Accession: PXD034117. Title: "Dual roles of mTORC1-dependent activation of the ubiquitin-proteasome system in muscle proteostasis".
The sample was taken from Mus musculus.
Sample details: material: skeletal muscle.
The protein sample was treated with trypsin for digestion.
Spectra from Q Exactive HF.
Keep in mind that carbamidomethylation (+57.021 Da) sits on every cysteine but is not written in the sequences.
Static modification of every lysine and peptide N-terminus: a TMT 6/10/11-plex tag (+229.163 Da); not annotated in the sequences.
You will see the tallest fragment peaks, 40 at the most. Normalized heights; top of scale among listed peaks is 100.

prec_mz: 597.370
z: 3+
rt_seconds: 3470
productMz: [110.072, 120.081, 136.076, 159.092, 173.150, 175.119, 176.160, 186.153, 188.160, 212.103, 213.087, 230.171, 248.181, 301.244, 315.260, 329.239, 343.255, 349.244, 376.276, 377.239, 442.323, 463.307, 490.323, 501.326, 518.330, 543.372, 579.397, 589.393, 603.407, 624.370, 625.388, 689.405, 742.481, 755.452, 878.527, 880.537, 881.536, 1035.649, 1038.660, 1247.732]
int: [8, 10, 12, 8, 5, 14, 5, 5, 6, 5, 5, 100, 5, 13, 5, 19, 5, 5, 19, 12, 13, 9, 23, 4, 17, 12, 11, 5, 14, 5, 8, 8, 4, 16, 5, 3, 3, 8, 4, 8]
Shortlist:
#1 VLTPDLYNKLR, 99%
PTMs: only the fixed ones
Matched intensity: 54%
Source protein: Creatine kinase M-type (Ckm, P07310)
Taxon: Mus musculus
Order taken from the database: P4-D5, L6-L10
Matched peaks: 175.12 is y1, 1035.65 is y6, 518.33 is y6²⁺, 1247.73 is y8, 624.37 is y8²⁺, 329.24 is b1, 442.32 is b2, 543.37 is b3, 755.45 is b5, 742.48 is y4-NH3, 301.24 is a1, 136.08 is immonium Y, 230.17 is tag ion